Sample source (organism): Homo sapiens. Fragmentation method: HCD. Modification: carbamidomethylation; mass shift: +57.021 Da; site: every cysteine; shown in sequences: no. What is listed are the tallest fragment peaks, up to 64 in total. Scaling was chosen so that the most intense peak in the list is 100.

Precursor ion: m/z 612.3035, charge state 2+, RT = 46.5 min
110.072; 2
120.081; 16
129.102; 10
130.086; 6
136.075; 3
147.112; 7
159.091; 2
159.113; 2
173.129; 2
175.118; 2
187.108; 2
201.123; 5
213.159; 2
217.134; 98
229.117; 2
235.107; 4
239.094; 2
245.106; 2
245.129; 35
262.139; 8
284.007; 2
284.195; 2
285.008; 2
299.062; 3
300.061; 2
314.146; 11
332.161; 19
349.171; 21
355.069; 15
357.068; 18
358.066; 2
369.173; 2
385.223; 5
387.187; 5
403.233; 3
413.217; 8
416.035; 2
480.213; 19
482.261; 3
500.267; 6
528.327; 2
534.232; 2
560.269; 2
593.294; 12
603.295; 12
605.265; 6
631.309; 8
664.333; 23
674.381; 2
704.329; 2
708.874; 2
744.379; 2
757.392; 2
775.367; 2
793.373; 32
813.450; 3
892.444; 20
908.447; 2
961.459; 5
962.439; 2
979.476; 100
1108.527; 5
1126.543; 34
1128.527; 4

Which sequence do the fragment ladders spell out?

Precursor m/z = 612.3035, charge = 2+, neutral mass = 1222.592 Da.

Reading from the C-terminal end, the y series starts at water plus a proton (19.018):
y1 147.112: +128.094 = K
y2 262.139: +115.027 = D
y3 349.171: +87.032 = S
y4 480.213: +131.042 = M
y5 593.294: +113.081 = L/I
y6 664.333: +71.039 = A
y7 793.373: +129.040 = E
y8 892.444: +99.071 = V
y9 979.476: +87.032 = S
y10 1126.543: +147.067 = F
Difference between MH+ and the last y ion: 97.06 = P

b-ion ladder, read starting at the N-terminus, from a single proton (1.007):
b2 245.129: +244.122 = a gap consistent with F + P, or L/I + M
b3 332.161: +87.032 = S
b5 560.269: +228.108 = a gap consistent with D + L/I, or E + V, or M + P
b6 631.309: +71.040 = A

The assignment is PFSVEALMSDK, and calculation gives its mass as 1222.590 Da. Telling L from I takes more than these masses.

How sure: 99%
Matched peaks: 120.08 immonium F, 129.10 y1-18, 130.09 y1-17, 147.11 y1, 159.11 SV-28 internal, 187.11 SV internal, 201.12 VE-28 internal, 217.13 a2, 229.12 VE internal, 235.11 FS internal, 245.13 b2, 262.14 y2, 314.15 b3-18, 332.16 b3, 349.17 y3, 387.19 SVEA internal, 413.22 b4-18, 480.21 y4, 560.27 b5, 593.29 y5, 603.30 p-18^2+, 631.31 b6, 664.33 y6, 775.37 y7-18, 793.37 y7, 892.44 y8, 961.46 y9-18, 962.44 y9-17, 979.48 y9, 1108.53 y10-18, 1126.54 y10